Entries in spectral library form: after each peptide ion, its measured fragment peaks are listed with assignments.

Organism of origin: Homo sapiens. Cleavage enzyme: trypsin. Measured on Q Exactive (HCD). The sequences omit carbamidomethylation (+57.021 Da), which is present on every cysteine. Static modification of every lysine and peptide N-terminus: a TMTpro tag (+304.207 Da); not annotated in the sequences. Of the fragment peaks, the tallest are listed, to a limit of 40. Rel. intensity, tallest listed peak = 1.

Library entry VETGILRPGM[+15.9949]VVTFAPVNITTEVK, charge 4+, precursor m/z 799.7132
102.055/0.120 = immonium E | 120.081/0.432 = immonium F | 169.133/0.303 = int. PV-CO | 175.119/0.119 | 185.092/0.135
197.128/0.229 = int. PV | 199.071/0.099 | 200.139/0.148 = int. NI-CO | 228.134/0.089 = int. NI | 230.170/0.120
231.097/0.127 = int. ET | 300.119/0.188 | 305.214/0.092 = intact tag | 311.171/0.577 = int. PVN | 338.182/0.082
404.283/0.115 = b1 | 411.151/0.121 | 429.162/0.082 | 451.320/1.000 = y1 | 498.183/0.158
537.335/0.101 = b7²⁺ | 550.388/0.720 = y2 | 558.657/0.088 | 661.403/0.569 | 679.430/0.253 = y3
687.890/0.128 = b10²⁺ | 737.425/0.173 = b11²⁺ | 780.478/0.318 = y4 | 786.958/0.149 = b12²⁺ | 805.483/0.135
828.477/0.209 = b13-H2O²⁺ | 837.482/0.277 = b13²⁺ | 863.454/0.084 | 879.017/0.194 | 881.526/0.250 = y5
911.016/0.321 = b14²⁺ | 914.536/0.323 | 934.499/0.127 | 946.535/0.685 = b15²⁺ | 1101.617/0.095 = b18²⁺
P(correct): 98%